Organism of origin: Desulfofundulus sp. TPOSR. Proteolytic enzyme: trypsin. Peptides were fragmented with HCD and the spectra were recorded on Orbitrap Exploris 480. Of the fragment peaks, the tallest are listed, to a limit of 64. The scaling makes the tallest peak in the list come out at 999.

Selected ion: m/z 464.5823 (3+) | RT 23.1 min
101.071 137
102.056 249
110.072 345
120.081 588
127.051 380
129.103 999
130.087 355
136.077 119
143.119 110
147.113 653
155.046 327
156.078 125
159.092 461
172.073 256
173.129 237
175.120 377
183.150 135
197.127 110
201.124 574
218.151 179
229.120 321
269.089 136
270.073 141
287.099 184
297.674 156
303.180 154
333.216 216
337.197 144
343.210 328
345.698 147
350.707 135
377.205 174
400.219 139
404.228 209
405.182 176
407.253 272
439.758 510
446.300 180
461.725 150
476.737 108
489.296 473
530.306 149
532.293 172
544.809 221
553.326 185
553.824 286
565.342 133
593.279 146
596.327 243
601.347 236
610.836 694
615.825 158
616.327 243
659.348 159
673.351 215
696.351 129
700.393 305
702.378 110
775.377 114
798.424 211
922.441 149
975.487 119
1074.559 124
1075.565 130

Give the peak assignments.
147.113 y1 +K; 333.216 y3 +SV; 446.300 y4 +L; 439.758 y7²⁺ +RFE; 489.296 y8²⁺ +V; 553.326 y9²⁺ +Q; 610.836 y10²⁺ +D; 172.073 b2 +GN; 287.099 b3 +D; 129.103 y1-H2O; 130.087 y1-NH3; 544.809 y9-NH3²⁺; 659.348 y11-NH3²⁺; 155.046 b2-NH3; 269.089 b3-H2O; 270.073 b3-NH3; 532.293 int(VRFE); 101.071 immonium Q; 102.056 immonium E; 120.081 immonium F

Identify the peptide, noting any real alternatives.
GNDQVRFELSVK - 99%

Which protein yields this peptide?
Argininosuccinate synthase (argG, A0A1M6J1U4, Desulfofundulus thermosubterraneus), residues 120 to 131.